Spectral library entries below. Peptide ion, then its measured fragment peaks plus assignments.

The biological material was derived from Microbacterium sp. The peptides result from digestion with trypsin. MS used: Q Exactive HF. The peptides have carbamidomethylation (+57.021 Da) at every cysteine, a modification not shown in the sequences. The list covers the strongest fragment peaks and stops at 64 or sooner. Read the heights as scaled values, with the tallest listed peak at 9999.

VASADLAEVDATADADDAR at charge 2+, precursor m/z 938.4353
143.118 : 1211 = a2
171.113 : 1571 = b2
246.157 : 9999 = y2
258.145 : 1179 = b3
274.104 : 1600 = SAD internal
300.156 : 1210 = ADL internal
302.482 : 2116
345.141 : 1289 = ASAD internal
361.181 : 1319 = y3
426.193 : 1151 = b5-18
440.212 : 1783
444.208 : 1095 = b5
458.225 : 1715
547.244 : 3073 = y5
733.309 : 1157 = y7
834.367 : 2003 = y8
905.396 : 3574 = y9
1020.417 : 6362 = y10
1021.425 : 8442
1119.494 : 3698 = y11
1120.492 : 3823 = y11 isotope
1248.523 : 3767 = y12
1249.521 : 7514
1319.568 : 3444 = y13
1320.580 : 7060
1433.676 : 1254
1603.479 : 1213
Certainty: 0.99

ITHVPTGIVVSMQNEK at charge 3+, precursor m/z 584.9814
129.102 : 1963 = y1-18
130.065 : 1252
132.081 : 833
136.075 : 2754
143.082 : 731
143.118 : 3310
147.113 : 822 = y1
155.081 : 1413
159.092 : 5258
171.113 : 1130
171.149 : 2546
173.092 : 2751
175.119 : 3901
183.076 : 1826
187.086 : 1326 = y3-17(2+)
187.107 : 796
191.084 : 848
199.144 : 862
201.087 : 1052
212.103 : 771
216.113 : 1164
237.134 : 1153
243.110 : 723
244.111 : 1730
253.092 : 2464
272.171 : 899
316.150 : 975 = y5-18(2+)
334.186 : 1120 = b3-18
338.180 : 1963 = THV internal
352.197 : 4851 = b3
373.171 : 873 = y3-17
375.197 : 1177
390.197 : 2536 = y3
398.182 : 2593
409.218 : 1439
423.271 : 1465 = a4
426.177 : 1140
451.265 : 6518 = b4
468.280 : 726 = PTGIV internal
488.282 : 2817
500.248 : 923 = y4-18
501.232 : 1557 = y4-17
508.287 : 1643
518.258 : 1660 = y4
601.366 : 3698
637.330 : 1133
638.333 : 1604
649.292 : 2900 = y5
706.385 : 3657 = b7
714.453 : 978
721.389 : 868
722.390 : 1444
724.360 : 4243
725.364 : 6738
736.328 : 9999 = y6
819.470 : 5795 = b8
821.415 : 1022
835.397 : 6166 = y7
853.421 : 776
911.445 : 782
918.548 : 1987 = b9
919.538 : 791
934.461 : 1505 = y8
968.460 : 3313
Certainty: 0.99

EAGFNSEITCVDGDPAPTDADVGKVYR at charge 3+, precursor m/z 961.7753
201.088 : 1034 = b2
202.082 : 1383 = NS internal
205.098 : 982 = GF internal
212.103 : 1589
232.111 : 719 = CV-28 internal
244.166 : 699
253.082 : 366
258.108 : 1761 = b3
260.106 : 893 = CV internal
262.085 : 1930 = TC internal
262.119 : 978 = FN internal
270.145 : 699 = APT internal
288.083 : 357 = DGD internal
314.134 : 865 = PTD internal
319.141 : 1534 = GFN internal
331.127 : 760 = NSE internal
338.182 : 1369 = y2
359.172 : 2898
361.154 : 792 = TCV internal
375.133 : 795 = CVD internal
377.184 : 1492 = a4
387.162 : 1767 = b4-18
405.177 : 706 = b4
437.251 : 1394 = y3
456.177 : 886
476.181 : 1023 = TCVD internal
500.197 : 1053 = PTDAD internal
501.208 : 2502 = b5-18
519.213 : 347
547.182 : 1830
570.231 : 956
571.219 : 997
588.240 : 1969 = b6-18
610.822 : 829 = y11(2+)
611.316 : 1202
622.366 : 2544 = y5
648.226 : 1632
695.364 : 898
699.273 : 1412
717.284 : 747 = b7-18
718.276 : 694 = b7-17
721.435 : 3315 = y6
735.298 : 662 = b7
816.320 : 853
830.369 : 763 = b8-18
831.365 : 876
836.461 : 1150 = y7
907.500 : 3144 = y8
932.418 : 392
1022.526 : 1139 = y9
1092.438 : 366 = b10-17
1123.568 : 1058 = y10
1203.608 : 397 = y11-17
1220.628 : 8173 = y11
1221.630 : 8368 = y11 isotope
1291.658 : 648 = y12
1292.667 : 798 = y12 isotope
1388.349 : 347
1388.719 : 7489 = y13
1389.722 : 9999 = y13 isotope
1560.759 : 845 = y15
1561.763 : 1421 = y15 isotope
1675.806 : 778 = y16
1676.778 : 1051
Certainty: 0.99